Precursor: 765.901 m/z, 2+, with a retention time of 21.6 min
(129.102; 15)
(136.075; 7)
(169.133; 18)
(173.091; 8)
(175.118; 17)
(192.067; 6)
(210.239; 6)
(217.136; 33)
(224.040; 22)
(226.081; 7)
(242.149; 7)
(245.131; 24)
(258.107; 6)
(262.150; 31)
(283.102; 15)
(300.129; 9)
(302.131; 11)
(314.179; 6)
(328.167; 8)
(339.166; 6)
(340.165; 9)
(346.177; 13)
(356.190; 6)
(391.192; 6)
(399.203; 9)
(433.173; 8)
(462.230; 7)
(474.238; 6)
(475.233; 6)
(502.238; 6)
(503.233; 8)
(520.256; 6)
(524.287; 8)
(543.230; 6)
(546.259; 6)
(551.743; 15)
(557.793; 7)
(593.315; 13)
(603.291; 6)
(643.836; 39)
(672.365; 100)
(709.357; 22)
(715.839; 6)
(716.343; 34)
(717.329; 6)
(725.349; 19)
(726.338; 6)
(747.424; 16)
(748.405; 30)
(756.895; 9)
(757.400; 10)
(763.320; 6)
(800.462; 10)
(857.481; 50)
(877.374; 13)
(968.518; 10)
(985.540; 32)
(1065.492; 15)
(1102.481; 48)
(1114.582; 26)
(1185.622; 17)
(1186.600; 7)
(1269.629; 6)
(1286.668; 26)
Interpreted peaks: 175.118 [y1], 262.150 [y2], 391.192 [y3], 462.230 [y4], 672.365 [y6], 800.462 [y7], 857.481 [y8], 985.540 [y9], 1114.582 [y10], 557.793 [y10^2], 1185.622 [y11], 593.315 [y11^2], 1286.668 [y12], 643.836 [y12^2], 709.357 [y13^2], 245.131 [b2], 346.177 [b3], 546.259 [b5], 968.518 [y9-17], 328.167 [b3-18], 399.203 [b4-18], 217.136 [a2], 756.895 [parent-18^2], 173.091 [TA internal], 258.107 [EQ internal], 302.131 [TAE internal], 314.179 [QGK internal], 433.173 [MTAE internal], 757.400 [parent-18^2 iso1]
Proposed sequence: IMTAEQGKPLAESR - high
Mods: none | Theoretical neutral mass: 1529.7872 Da | Explained intensity: 58% | Measured neutral mass: 1529.787 Da | Residues whose order the peaks leave open: P9-L10

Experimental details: Cleaved with trypsin. MS instrument: Q Exactive HF.